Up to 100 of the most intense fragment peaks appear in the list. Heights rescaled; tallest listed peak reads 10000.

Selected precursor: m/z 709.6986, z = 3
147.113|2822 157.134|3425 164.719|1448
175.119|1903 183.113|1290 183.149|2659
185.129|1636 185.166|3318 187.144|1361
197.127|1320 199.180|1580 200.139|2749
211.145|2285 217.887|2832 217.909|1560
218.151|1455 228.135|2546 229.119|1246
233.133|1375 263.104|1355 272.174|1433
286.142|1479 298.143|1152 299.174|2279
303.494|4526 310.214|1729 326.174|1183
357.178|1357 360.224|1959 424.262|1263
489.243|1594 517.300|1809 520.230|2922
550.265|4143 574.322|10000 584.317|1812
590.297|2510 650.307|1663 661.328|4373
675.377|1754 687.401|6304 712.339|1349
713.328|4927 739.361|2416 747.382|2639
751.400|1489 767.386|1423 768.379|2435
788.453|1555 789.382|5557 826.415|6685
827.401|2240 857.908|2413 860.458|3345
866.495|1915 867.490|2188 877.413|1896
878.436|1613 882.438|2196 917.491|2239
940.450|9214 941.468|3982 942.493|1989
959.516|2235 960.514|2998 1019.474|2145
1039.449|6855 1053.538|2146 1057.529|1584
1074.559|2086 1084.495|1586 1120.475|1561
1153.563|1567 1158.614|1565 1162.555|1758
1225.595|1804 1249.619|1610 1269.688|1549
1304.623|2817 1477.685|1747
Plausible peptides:
  (-17.03)-QTTVHYLNLDGNTLGVEAAK (prob. 99%)
Modifications: cyclisation to pyroglutamate on the N-terminus; Elemental formula: C93H147N25O32; Observed mass: 2126.074 Da
Matched peaks:
147.113  y1+
200.139  y2-H2O+
218.151  y2+
286.142  a3+
357.178  int. GVEA
517.300  y5+
550.265  b5+
574.322  y6+
687.401  y7+
712.339  b13-NH3++
713.328  b6+
768.379  b14-H2O++
788.453  y8+
826.415  b7+
940.450  b8+
942.493  y10-NH3+
959.516  y10+
1053.538  b9+
1057.529  y11-NH3+
1074.559  y11+
1225.595  b11+

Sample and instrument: The origin of the sample is Drosophila melanogaster. Recorded for this sample: material: cultured cells; medium: Schneider's Drosophila medium; time: 48 h. Protease: trypsin. The instrument in this experiment was Q Exactive HF; ions were fragmented by HCD.